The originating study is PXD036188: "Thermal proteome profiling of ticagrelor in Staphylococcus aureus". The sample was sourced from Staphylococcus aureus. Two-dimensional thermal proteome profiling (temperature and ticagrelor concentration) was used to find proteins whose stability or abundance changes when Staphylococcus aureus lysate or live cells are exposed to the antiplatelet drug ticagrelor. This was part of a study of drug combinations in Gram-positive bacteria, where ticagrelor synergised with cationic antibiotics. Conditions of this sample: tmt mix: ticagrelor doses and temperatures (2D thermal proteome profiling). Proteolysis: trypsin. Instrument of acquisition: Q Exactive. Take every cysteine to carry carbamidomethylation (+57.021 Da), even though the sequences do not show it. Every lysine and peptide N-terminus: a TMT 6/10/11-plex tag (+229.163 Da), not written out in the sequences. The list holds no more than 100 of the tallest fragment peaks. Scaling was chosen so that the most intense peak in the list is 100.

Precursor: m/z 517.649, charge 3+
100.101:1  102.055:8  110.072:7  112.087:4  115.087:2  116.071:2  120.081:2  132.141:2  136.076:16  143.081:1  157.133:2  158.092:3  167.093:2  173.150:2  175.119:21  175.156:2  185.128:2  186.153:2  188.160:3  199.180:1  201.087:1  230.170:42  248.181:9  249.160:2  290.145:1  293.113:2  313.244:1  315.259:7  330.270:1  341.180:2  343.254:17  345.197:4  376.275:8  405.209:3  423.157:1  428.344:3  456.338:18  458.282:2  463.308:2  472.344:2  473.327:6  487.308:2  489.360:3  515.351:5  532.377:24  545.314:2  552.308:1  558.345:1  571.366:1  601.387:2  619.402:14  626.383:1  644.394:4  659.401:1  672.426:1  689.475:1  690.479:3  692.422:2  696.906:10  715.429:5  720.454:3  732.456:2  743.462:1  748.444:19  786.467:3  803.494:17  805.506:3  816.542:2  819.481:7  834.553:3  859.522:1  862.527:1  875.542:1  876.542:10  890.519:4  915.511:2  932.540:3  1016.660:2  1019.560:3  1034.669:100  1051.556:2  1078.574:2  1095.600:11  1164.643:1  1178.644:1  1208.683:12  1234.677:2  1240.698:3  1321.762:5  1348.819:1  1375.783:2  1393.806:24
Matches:
- LIYEAAEKR (99%)
Molecular formula: C65[13C]8H121N15[15N]2O19 | Calculated mass: 1549.9234 Da | Share of listed intensity explained: 50% | Bonds covered: 8 of 8 | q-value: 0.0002 | Protein's organism: Staphylococcus aureus | Neutral mass: 1549.925 Da | Order not shown by the fragments: none
Assigned peaks:
* 102.055 = imm. E
* 112.087 = imm. R-NH3
* 136.076 = imm. Y
* 158.092 = y1-NH3
* 175.119 = y1
* 230.170 = tag ion
* 315.259 = a1
* 343.254 = b1
* 428.344 = a2
* 456.338 = b2
* 515.351 = y2-NH3
* 532.377 = y2
* 558.345 = internal AEK
* 601.387 = b3-H2O
* 619.402 = b3
* 644.394 = y3-NH3
* 715.429 = y4-NH3
* 720.454 = a4
* 732.456 = y4
* 748.444 = b4
* 786.467 = y5-NH3
* 803.494 = y5
* 819.481 = b5
* 862.527 = a6
* 890.519 = b6
* 915.511 = y6-NH3
* 932.540 = y6
* 1019.560 = b7
* 1078.574 = y7-NH3
* 1095.600 = y7
* 1208.683 = y8